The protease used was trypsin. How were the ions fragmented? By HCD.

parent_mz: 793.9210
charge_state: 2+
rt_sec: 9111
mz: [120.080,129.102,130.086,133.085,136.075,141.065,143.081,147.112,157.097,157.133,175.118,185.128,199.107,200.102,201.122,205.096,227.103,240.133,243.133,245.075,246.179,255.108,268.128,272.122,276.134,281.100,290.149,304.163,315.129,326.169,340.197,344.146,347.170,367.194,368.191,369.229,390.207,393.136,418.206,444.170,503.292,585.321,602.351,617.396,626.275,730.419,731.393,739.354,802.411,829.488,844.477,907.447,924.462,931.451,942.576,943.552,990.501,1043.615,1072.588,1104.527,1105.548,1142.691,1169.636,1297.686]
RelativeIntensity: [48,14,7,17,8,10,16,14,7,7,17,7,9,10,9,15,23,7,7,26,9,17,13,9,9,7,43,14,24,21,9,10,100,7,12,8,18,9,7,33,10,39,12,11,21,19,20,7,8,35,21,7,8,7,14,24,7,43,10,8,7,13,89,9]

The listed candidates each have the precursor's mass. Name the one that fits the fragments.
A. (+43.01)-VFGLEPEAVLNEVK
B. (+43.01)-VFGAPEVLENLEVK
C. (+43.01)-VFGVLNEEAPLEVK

B fits best. Matched fragment ions of the b and y series: 7 for A, 14 for B and 8 for C.

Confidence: confident, 99%
Explained peaks:
147.112 y(1)
246.179 y(2)
602.351 y(5)
731.393 y(6)
844.477 y(7)
943.552 y(8)
1072.588 y(9)
1169.636 y(10)
585.321 y(10)(2+)
1297.686 y(12)
143.081 b(1)
290.149 b(2)
347.170 b(3)
418.206 b(4)
129.102 y(1)-H2O
130.086 y(1)-NH3
199.107 int. PE-CO
205.096 int. FG
227.103 int. PE
243.133 int. LE
276.134 int. FGA
326.169 int. PEV
120.080 F immonium